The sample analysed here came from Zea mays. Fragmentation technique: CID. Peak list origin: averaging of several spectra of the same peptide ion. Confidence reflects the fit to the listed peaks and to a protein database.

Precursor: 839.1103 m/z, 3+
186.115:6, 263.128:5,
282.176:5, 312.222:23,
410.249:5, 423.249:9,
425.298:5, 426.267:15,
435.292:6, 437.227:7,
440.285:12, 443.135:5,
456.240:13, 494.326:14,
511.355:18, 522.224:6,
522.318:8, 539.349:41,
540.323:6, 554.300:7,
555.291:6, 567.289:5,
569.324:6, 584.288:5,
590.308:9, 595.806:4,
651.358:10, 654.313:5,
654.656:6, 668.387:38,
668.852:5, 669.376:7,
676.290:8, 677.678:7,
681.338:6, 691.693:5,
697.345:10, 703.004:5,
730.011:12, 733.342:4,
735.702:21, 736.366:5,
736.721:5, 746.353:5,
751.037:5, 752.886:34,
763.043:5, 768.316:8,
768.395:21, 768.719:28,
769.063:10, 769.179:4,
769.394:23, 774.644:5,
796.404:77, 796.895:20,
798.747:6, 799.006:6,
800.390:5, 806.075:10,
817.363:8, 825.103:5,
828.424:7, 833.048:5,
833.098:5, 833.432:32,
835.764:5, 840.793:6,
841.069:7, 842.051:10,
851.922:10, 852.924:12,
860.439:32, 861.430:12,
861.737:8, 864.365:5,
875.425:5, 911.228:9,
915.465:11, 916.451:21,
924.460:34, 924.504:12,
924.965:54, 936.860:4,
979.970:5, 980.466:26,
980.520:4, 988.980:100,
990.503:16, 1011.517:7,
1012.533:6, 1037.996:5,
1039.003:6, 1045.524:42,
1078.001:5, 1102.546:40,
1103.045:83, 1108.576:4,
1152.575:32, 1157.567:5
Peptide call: VLVNIEQQSPDIAQGAHGHFAKR, probability 0.90
Elemental formula: C110H175N35O33
Monoisotopic mass: 2514.3092 Da
Intensity explained: 66%
Fragment ions: 980.520 y9; 590.308 y11 2+ +AQ; 752.886 y14 2+ +PDI; 796.404 y15 2+ +S; 860.439 y16 2+ +Q; 924.460 y17 2+ +Q; 988.980 y18 2+ +E; 1045.524 y19 2+ +I; 1102.546 y20 2+ +N; 768.395 y21 3+ +V; 806.075 y22 3+ +L; 312.222 b3 +VLV; 426.267 b4 +N; 539.349 b5 +I; 668.387 b6 +E; 924.504 b8 +QQ; 1011.517 b9 +S; 1108.576 b10 +P; 851.922 y16-NH3 2+; 915.465 y17-H2O 2+; 979.970 y18-H2O 2+; 980.466 y18-NH3 2+; 522.318 b5-NH3; 651.358 b6-NH3; 511.355 a5; 833.098 precursor-H2O 3+; 833.432 precursor-NH3 3+; 440.285 internal LVNI; 456.240 internal VNIE; 768.719 y21 3+ isotope; 769.063 y21 3+ 2nd isotope; 769.394 y21 3+ 3rd isotope; 796.895 y15 2+ isotope; 924.965 y17 2+ isotope; 1012.533 b9 isotope; 1103.045 y20 2+ isotope